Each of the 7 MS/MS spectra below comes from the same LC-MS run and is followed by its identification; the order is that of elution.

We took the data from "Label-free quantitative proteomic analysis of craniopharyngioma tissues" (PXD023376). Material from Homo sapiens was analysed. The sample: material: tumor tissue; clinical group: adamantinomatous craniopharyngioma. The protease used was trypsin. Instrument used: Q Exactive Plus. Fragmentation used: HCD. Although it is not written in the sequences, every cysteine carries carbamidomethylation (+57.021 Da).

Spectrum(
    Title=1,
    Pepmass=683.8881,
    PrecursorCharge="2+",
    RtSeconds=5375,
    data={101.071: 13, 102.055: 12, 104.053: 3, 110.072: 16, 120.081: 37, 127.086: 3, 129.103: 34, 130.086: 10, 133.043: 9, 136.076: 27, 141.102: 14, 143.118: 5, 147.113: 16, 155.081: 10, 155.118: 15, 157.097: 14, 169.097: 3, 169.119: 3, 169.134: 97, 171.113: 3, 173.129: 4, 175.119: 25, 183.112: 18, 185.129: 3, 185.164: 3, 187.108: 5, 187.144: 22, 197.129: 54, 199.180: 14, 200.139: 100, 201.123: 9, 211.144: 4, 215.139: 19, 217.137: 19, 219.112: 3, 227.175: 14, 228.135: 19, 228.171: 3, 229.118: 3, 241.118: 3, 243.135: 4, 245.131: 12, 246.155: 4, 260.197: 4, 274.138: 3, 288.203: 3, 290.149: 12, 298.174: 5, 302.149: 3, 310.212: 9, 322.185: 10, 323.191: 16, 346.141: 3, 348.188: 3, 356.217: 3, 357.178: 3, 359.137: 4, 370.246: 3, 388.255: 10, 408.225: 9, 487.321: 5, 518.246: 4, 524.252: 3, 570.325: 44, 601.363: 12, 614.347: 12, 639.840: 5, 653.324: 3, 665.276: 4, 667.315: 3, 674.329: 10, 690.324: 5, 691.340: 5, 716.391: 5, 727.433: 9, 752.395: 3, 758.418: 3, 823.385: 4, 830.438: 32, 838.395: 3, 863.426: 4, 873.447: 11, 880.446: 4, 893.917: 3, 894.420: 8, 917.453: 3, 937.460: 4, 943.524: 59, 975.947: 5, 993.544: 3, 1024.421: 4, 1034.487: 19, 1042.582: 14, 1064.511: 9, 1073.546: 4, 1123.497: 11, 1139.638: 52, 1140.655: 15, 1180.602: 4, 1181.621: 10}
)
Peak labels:
y1 147.11
y2 260.20
y3 388.26
y4 487.32
y5 601.36
y6 716.39
y7 830.44
y8 943.52
y9 1042.58
y10 1139.64
y10^2 570.33
b2 228.14
b8 880.45
y1-H2O 129.10
y1-NH3 130.09
y3-H2O 370.25
b8-NH3 863.43
a2 200.14
int(IPV) 310.21
int(PVINDN) 653.32
imm(Q) 101.07
Interpretation: NIPVINDNVQIK
Conf.: very strong
Mods: none
Formula: C60H103N17O19
Precursor mass error: +0.0 ppm
Intensity explained: 37%
Neutral mass: 1365.762 Da
Probably co-isolated: IMVDMLDSDGSGK, 2+, precursor 684.31. Ions: b2 245.13, y4 348.19, y7 665.28, y10 1024.42, y11 1123.50

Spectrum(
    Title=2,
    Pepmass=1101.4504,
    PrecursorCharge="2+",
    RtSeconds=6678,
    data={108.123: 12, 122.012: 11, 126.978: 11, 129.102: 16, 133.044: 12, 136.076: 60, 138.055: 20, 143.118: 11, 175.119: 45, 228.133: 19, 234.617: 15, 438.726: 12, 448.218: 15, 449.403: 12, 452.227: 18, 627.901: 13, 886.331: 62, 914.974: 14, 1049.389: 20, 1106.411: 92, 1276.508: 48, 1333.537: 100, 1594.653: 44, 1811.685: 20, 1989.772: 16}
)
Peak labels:
y1 175.12
y4 452.23
y8 886.33
y9 1049.39
y10 1106.41
y12 1276.51
y13 1333.54
y16 1594.65
y18 1811.69
b3 228.13
b5 448.22
a2 143.12
imm(C(cam)) 133.04
imm(Y) 136.08
Interpretation: GLGYGCGGFGGLGYGCGCGGYR
Conf.: very strong
Mods: only the fixed ones
Formula: C93H132N28O29S3
Precursor mass error: -0.7 ppm
Intensity explained: 79%
Neutral mass: 2200.886 Da

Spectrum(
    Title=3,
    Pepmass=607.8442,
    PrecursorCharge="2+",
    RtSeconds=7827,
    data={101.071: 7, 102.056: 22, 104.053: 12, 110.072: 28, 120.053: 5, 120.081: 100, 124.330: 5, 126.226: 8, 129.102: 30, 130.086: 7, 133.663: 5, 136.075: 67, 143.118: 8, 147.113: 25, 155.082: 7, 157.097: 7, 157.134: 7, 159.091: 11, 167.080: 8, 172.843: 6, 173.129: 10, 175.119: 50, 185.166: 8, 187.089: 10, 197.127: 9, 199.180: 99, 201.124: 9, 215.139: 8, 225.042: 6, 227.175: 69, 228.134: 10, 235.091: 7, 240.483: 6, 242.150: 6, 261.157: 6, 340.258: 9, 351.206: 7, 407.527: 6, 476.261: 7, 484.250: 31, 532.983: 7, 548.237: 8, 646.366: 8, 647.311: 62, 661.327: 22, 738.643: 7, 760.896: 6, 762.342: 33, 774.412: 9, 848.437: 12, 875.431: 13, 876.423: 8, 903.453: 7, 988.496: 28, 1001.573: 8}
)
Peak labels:
y1 175.12
y4 484.25
y5 647.31
y6 762.34
y7 875.43
y8 988.50
b2 227.18
b3 340.26
a2 199.18
imm(Y) 136.08
Interpretation: LLLLDYPPDR
Conf.: very strong
Mods: none
Formula: C57H91N13O16
Precursor mass error: +2.6 ppm
Intensity explained: 47%
Neutral mass: 1213.674 Da

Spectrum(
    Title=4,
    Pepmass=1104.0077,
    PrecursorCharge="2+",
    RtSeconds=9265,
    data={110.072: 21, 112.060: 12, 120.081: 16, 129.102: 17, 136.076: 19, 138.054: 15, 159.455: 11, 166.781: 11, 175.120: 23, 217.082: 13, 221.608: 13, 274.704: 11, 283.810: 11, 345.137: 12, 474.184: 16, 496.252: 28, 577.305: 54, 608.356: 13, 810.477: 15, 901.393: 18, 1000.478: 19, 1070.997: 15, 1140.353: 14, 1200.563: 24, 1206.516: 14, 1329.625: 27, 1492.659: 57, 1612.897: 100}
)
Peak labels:
y8 1000.48
y10 1200.56
y11 1329.63
y12 1492.66
b2 217.08
b3 345.14
b4 474.18
y1-H2O 129.10
imm(Y) 136.08
Interpretation: TDQELQYESLSEEMTYLK
Conf.: strong
Mods: none
Formula: C95H147N21O37S
Precursor mass error: +1.0 ppm
Intensity explained: 33%
Neutral mass: 2206.001 Da

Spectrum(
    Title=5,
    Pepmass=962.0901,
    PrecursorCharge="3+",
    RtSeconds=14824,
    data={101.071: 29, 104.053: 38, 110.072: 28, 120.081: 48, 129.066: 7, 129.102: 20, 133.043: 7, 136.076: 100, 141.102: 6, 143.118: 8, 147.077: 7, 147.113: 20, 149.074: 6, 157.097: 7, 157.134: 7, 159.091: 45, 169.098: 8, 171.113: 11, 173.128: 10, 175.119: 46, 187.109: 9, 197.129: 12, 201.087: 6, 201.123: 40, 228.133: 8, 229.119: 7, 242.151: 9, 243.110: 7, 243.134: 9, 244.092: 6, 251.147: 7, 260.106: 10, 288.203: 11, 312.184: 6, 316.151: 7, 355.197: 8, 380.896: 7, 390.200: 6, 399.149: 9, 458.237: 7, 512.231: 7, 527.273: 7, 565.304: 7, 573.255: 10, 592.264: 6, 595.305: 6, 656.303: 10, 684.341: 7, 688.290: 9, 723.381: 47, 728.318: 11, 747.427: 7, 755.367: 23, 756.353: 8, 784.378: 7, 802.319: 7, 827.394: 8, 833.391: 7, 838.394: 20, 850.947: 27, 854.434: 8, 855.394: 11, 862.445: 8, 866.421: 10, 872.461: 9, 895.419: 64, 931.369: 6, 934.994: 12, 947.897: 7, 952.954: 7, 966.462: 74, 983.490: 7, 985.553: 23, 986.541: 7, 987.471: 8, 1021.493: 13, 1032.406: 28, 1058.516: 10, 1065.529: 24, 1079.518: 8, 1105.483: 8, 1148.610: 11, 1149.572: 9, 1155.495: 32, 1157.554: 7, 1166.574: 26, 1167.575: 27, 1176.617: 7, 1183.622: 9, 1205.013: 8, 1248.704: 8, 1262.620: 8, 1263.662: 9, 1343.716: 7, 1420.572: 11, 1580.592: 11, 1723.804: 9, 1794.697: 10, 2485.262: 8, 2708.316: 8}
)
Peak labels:
y1 175.12
y2 312.18
y4 573.26
y5 688.29
y6 802.32
y7 931.37
y8 1032.41
y11 1420.57
y12 1580.59
y14 1794.70
y19^2 1155.50
y20^2 1205.01
b2 171.11
a2 143.12
imm(M) 104.05
imm(H) 110.07
imm(C(cam)) 133.04
Interpretation: LGMSSVTSLDVTLCDCITENDCTHR
Conf.: very strong
Mods: only the fixed ones
Formula: C114H190N34O45S4
Precursor mass error: -0.8 ppm
Intensity explained: 19%
Neutral mass: 2883.248 Da

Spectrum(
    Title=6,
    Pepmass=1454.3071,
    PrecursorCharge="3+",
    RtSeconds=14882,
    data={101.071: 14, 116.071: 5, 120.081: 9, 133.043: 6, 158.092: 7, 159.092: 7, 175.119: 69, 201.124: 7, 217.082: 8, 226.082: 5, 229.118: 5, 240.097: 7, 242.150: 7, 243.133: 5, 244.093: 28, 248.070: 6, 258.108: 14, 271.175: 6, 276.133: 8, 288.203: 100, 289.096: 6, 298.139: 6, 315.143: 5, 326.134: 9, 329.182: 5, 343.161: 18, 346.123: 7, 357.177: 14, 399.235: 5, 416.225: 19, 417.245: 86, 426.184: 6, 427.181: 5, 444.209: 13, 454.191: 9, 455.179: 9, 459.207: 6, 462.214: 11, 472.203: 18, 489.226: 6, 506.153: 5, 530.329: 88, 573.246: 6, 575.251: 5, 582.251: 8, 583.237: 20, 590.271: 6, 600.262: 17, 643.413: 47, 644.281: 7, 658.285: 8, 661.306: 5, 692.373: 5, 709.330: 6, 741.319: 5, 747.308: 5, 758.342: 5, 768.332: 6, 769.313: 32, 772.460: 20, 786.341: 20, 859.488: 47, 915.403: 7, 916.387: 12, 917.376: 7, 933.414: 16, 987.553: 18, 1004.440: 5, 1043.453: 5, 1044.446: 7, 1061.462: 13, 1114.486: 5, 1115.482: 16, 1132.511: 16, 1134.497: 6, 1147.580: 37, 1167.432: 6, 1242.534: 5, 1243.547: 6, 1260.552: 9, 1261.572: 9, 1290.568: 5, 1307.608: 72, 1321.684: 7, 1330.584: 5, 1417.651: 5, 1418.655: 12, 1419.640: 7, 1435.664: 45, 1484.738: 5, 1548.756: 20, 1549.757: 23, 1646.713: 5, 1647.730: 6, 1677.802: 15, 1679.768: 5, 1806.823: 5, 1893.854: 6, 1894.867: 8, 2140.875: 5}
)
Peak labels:
y1 175.12
y2 288.20
y3 417.25
y4 530.33
y5 643.41
y6 772.46
y7 859.49
y8 987.55
y9 1147.58
y10 1307.61
y11 1435.66
y12 1548.76
y13 1677.80
y14 1806.82
y15 1893.85
b2 244.09
b3 343.16
b4 472.20
b5 600.26
b6 786.34
b7 933.41
b8 1061.46
b9 1132.51
b10 1260.55
y1-NH3 158.09
y2-NH3 271.18
y3-H2O 399.24
y11-H2O 1417.65
y11-H2O^2 709.33
b2-H2O 226.08
b3-NH3 326.13
b4-H2O 454.19
b4-NH3 455.18
b5-H2O 582.25
b5-NH3 583.24
b6-H2O 768.33
b6-NH3 769.31
b7-H2O 915.40
b7-NH3 916.39
b8-H2O 1043.45
b8-NH3 1044.45
b9-H2O 1114.49
b9-NH3 1115.48
b10-NH3 1243.55
a1 101.07
a4 444.21
a6 758.34
int(IS) 201.12
int(SE) 217.08
int(VE) 229.12
int(EQ-H2O) 240.10
int(LQ) 242.15
int(EL) 243.13
int(SC) 248.07
int(EQ) 258.11
int(FQ) 276.13
int(QC) 289.10
int(QW) 315.14
int(SLQ) 329.18
int(SEE) 346.12
int(VEQ) 357.18
int(SEEL) 459.21
int(QWF) 462.21
int(CSEE) 506.15
int(QWFQ) 590.27
imm(F) 120.08
imm(C(cam)) 133.04
imm(W) 159.09
y12 iso1 1549.76
y15 iso1 1894.87
Interpretation: QDVEQWFQAQSEGISLQDMSCSEELQCCQSEILELR
Conf.: very strong
Mods: only the fixed ones
Formula: C180H282N50O68S4
Precursor mass error: -0.8 ppm
Intensity explained: 86%
Neutral mass: 4359.899 Da

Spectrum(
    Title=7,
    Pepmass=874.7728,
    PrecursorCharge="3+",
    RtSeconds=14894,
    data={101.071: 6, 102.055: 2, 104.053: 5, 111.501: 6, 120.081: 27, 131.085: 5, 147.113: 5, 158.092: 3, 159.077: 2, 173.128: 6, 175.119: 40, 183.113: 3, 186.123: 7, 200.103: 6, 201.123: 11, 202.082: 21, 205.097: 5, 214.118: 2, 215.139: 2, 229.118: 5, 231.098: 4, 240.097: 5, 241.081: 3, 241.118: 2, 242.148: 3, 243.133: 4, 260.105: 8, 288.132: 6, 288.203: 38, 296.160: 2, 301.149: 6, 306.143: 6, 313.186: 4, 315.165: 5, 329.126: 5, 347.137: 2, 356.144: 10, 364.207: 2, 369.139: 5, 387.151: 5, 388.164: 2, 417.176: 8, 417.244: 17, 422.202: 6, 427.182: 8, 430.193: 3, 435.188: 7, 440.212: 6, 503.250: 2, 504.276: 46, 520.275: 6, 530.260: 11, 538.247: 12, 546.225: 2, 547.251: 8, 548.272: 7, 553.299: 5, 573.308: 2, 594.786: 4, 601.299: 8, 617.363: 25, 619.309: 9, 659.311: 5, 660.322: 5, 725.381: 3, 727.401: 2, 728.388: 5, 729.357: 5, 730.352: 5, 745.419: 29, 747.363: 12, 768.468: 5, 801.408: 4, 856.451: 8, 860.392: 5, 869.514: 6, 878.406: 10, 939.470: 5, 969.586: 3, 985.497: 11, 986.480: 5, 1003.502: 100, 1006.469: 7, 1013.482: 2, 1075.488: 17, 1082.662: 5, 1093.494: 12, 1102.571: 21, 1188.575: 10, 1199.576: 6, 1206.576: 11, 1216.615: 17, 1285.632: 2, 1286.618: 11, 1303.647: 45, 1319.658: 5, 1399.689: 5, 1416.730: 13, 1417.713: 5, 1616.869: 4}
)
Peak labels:
y1 175.12
y2 288.20
y3 417.24
y4 504.28
y5 617.36
y6 745.42
y8 1003.50
y9 1102.57
y10 1216.62
y11 1303.65
y12 1416.73
b2 205.10
b3 306.14
b4 435.19
b5 548.27
b6 619.31
b7 747.36
b8 878.41
b9 1006.47
b10 1093.49
b11 1206.58
b12 1319.66
y1-NH3 158.09
y6-H2O 727.40
y6-NH3 728.39
y6-H2O^2 364.21
y7-H2O 856.45
y8-H2O 985.50
y8-NH3 986.48
y10-NH3 1199.58
y11-H2O 1285.63
y11-NH3 1286.62
y12-NH3 1399.69
b3-H2O 288.13
b4-H2O 417.18
b5-H2O 530.26
b6-H2O 601.30
b7-H2O 729.36
b8-H2O 860.39
b10-H2O 1075.49
b11-H2O 1188.58
a5 520.28
int(GT) 159.08
int(SL-CO) 173.13
int(SL-H2O) 183.11
int(NV-CO) 186.12
int(AQ) 200.10
int(SL) 201.12
int(SN) 202.08
int(NV) 214.12
int(EL-CO) 215.14
int(VE) 229.12
int(TE) 231.10
int(QL) 242.15
int(EL) 243.13
int(QM) 260.11
int(SNV) 301.15
int(LAQ) 313.19
int(ISN) 315.17
int(MQS-H2O) 329.13
int(MQS) 347.14
int(EEQ-H2O) 369.14
int(EEQ) 387.15
int(QMQ) 388.16
int(SNVE) 430.19
imm(Q) 101.07
imm(E) 102.06
imm(M) 104.05
imm(F) 120.08
Interpretation: FGTELAQMQSLISNVEEQLSEIR
Conf.: very strong
Mods: none
Formula: C112H184N30O40S
Precursor mass error: -1.6 ppm
Intensity explained: 84%
Neutral mass: 2621.297 Da